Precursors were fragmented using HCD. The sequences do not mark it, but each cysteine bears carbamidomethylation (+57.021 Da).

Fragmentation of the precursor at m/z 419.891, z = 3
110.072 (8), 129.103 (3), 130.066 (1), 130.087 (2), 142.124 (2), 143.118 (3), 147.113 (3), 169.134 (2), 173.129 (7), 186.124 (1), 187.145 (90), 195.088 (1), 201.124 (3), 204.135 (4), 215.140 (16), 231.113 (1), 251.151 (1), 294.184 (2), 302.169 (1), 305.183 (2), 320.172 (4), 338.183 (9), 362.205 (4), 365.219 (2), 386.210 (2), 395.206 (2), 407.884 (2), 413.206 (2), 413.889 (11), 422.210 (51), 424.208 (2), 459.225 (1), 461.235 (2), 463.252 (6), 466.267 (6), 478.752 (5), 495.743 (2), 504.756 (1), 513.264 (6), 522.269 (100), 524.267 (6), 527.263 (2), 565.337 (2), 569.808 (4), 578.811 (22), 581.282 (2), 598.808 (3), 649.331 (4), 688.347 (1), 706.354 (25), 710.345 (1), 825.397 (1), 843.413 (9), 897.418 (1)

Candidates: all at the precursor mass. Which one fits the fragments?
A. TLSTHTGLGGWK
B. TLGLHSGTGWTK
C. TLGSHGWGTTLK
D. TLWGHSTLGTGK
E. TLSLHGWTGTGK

E = TLSLHGWTGTGK.

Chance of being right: 0.99
Ions assigned: 110.072 immonium H, 129.103 y1-H2O, 130.087 y1-NH3, 147.113 y1, 173.129 int(LS-CO), 186.124 y2-H2O, 187.145 a2, 195.088 int(HG), 201.124 int(LS), 204.135 y2, 215.140 b2, 251.151 int(LH), 302.169 b3, 305.183 y3, 320.172 int(SLH-H2O), 338.183 int(SLH), 362.205 y4, 386.210 y11(3+), 395.206 int(SLHG), 413.206 y8-H2O(2+), 413.889 precursor-H2O(3+), 422.210 y8(2+), 463.252 y5, 478.752 y9(2+), 513.264 y10-H2O(2+), 522.269 y10(2+), 569.808 y11-H2O(2+), 578.811 y11(2+), 649.331 y6, 688.347 y7-H2O, 706.354 y7, 825.397 y8-H2O, 843.413 y8